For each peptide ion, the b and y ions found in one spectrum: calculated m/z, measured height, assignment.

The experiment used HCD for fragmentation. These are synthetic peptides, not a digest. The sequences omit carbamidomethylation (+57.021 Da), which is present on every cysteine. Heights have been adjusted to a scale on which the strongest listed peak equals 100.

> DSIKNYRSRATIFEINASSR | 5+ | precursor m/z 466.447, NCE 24
175.095	1	y3++
175.119	2	y1
210.614	2	y4++
262.151	18	y2
267.635	3	y5++
349.183	28	y3
420.220	21	y4
444.245	1	b4
469.256	5	b12+++
518.279	20	b13+++
534.263	13	y5
561.293	100	b14+++
598.988	12	b15+++
637.002	12	b16+++
703.381	2	b12++
776.915	3	b13++
841.436	30	b14++
897.979	5	b15++

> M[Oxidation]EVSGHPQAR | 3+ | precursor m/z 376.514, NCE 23
175.119	5	y1
236.137	58	y4++
277.085	14	b2
329.137	11	b6++
333.178	20	y6++
376.694	100	y7++
426.228	63	y8++
471.267	45	y4
490.749	14	y9++

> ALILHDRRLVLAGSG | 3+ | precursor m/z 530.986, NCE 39
163.071	63	y2
185.128	53	b2
220.093	9	y3
291.130	2	y4
298.213	21	b3
404.214	3	y5
464.788	41	y9++
488.296	22	b8++
548.355	4	b5
590.831	16	y11++
594.372	38	b10++
647.373	45	y12++
650.914	29	b11++
663.382	17	b6
686.433	18	b12++
703.915	100	y13++
714.944	40	b13++
758.460	3	b14++
760.457	18	y14++
772.468	3	y8
928.569	6	y9

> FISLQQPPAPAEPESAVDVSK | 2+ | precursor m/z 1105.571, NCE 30
147.113	2	y1
234.145	10	y2
261.160	16	b2
333.213	5	y3
348.192	23	b3
448.240	11	y4
461.276	7	b4
547.309	5	y5
589.334	15	b5
614.806	3	y12++
618.346	3	y6
698.851	2	y14++
705.378	7	y7
717.393	20	b6
747.378	57	y15++
814.446	3	b7
931.473	30	y9
982.536	4	b9
1060.516	4	y10
1131.553	1	y11
1228.606	32	y12
1299.643	7	y13
1396.695	19	y14
1493.748	100	y15
1621.807	2	y16
1749.865	1	y17

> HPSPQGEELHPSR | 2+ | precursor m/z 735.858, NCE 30
175.119	2	y1
235.119	100	b2
322.151	8	b3
359.204	13	y3
496.263	3	y4
575.286	37	y10++
609.347	3	y5
618.802	27	y11++
667.328	44	y12++
738.389	4	y6
924.453	9	y8
1052.512	3	y9
1112.512	3	b10
1149.565	41	y10
1236.597	50	y11
1333.650	14	y12

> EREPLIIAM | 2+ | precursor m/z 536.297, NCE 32
150.058	33	y1
221.095	28	y2
286.151	1	b2
313.169	1	b5++
334.180	2	y3
369.711	5	b6++
415.194	3	b3
426.253	2	b7++
512.246	1	b4
625.330	29	b5
738.414	100	b6
851.499	37	b7
922.536	14	b8

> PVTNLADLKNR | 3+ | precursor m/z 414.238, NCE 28
175.119	9	y1
197.128	19	b2
209.132	3	y3++
265.674	60	y4++
289.162	23	y2
298.176	7	b3
323.188	7	y5++
358.706	7	y6++
412.219	19	b4
415.248	12	y7++
417.257	27	y3
472.270	18	y8++
522.793	100	y9++
525.303	17	b5
530.341	16	y4
572.328	46	y10++
645.368	35	y5
711.367	13	b7
716.405	30	y6
829.489	12	y7
943.532	5	y8